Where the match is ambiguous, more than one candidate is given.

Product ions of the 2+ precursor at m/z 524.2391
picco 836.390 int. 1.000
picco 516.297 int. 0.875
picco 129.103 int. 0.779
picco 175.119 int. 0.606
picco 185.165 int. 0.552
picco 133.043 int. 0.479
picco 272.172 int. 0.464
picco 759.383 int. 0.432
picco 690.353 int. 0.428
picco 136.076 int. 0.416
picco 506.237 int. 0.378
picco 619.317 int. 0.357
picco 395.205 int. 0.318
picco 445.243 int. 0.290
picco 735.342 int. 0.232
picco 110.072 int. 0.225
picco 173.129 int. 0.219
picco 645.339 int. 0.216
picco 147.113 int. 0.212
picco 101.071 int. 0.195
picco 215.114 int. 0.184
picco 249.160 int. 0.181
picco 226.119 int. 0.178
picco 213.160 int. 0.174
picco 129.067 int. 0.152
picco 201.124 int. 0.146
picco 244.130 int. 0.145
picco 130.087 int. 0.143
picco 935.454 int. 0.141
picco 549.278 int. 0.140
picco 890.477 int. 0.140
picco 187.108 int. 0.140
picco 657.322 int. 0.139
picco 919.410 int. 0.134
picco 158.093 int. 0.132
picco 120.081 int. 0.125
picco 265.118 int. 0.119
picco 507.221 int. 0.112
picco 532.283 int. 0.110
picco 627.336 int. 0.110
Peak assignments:
m/z 101.07: a2
m/z 129.07: b2
m/z 133.04: immonium C(cam)
m/z 158.09: y1-NH3
m/z 175.12: y1
m/z 516.30: y4
m/z 627.34: y5-H2O
m/z 645.34: y5
m/z 759.38: y6
m/z 919.41: y7
Proposed peptide: GAC(+57.02)NEPLMR (prob. 99%)
Modifications: carbamidomethylation on C3
Share of listed intensity explained: 29%
Protein: Dipeptidyl peptidase 1 (DPMN_070775, A0A9D4BP76)
Neutral mass: 1046.464 Da

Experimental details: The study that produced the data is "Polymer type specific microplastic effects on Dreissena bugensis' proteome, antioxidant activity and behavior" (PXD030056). The sample was sourced from Dreissena rostriformis bugensis. Digestive gland lysed in urea/thiourea/CHAPS buffer, sonicated, reduced, alkylated and trypsin-digested in solution; nano-LC on PepMap C18 (50 cm) with 170 min gradient; Q Exactive HF-X data-dependent acquisition, top 15. Recorded for this sample: material: digestive gland. Digest: trypsin. The instrument used was Q Exactive HF-X.